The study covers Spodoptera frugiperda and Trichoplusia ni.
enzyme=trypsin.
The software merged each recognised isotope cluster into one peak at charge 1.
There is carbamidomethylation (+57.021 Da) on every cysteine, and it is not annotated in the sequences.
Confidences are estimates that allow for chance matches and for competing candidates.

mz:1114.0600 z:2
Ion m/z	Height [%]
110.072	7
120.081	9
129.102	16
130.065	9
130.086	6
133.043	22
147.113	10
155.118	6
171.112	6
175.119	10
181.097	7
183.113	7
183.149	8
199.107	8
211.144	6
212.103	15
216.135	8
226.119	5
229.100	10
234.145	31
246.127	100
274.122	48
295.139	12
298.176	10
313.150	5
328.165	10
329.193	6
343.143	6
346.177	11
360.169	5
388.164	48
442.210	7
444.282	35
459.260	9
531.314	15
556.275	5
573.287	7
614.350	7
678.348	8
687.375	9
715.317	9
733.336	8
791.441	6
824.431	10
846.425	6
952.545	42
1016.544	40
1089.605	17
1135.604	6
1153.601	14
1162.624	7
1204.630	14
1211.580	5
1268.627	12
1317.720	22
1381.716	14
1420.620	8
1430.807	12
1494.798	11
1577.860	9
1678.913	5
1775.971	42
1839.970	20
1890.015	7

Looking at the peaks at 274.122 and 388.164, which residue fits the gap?
Spacing 114.042 -> asparagine (N), residue mass 114.043.

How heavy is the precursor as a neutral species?
2226.105 Da, calculated as (m/z − 1.00728) × 2.

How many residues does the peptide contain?
It contains 19 residues.

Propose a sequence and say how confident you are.
1) CINPTFILDHPQIM[+15.9949]SPLSK - 90%

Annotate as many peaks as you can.
imm(H) (110.07) | imm(F) (120.08) | y1-H2O (129.10) | y1-NH3 (130.09) | a1 (133.04) | y1 (147.11) | PT-CO internal (171.11) | PT-H2O internal (181.10) | PL-CO internal (183.15) | PT internal (199.11) | PL internal (211.14) | NP internal (212.10) | y2-H2O (216.14) | PQ internal (226.12) | y2 (234.15) | a2 (246.13) | b2 (274.12) | NPT-H2O internal (295.14) | SPL internal (298.18) | NPT internal (313.15) | PTF-H2O internal (328.17) | PTF internal (346.18) | a3 (360.17) | b3 (388.16) | y4 (444.28) | PTFI internal (459.26) | y5 (531.31) | y6-CH4SO (614.35) | y6 (678.35) | PTFILD internal (687.38) | b6-H2O (715.32) | b6 (733.34) | y7 (791.44) | b7 (846.43) | y9-CH4SO (952.55) | y9 (1016.54) | y10-CH4SO (1089.61) | y10 (1153.60) | y11-CH4SO (1204.63) | b10 (1211.58) | y11 (1268.63) | y12-CH4SO (1317.72) | y12 (1381.72) | y13-CH4SO (1430.81) | y13 (1494.80) | y14-CH4SO (1577.86) | y15-CH4SO (1678.91) | y16-CH4SO (1775.97) | y16 (1839.97) | y17-CH4SO (1890.02)

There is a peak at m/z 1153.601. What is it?
m/z 1153.601 = y10; the last 10 residues (HPQIMSPLSK), charge 1+.

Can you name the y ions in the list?
y1, y2, y4, y5, y6, y7, y9, y10, y11, y12, y13 and y16.

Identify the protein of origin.
Lysine--tRNA ligase (LOC118273186, A0A9R0DRR1, Spodoptera frugiperda), residues 458 to 476; it is shared, with other genes numbering 1.

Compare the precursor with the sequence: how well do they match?
A theoretical m/z of 1114.0661 puts the error at -5.5 ppm.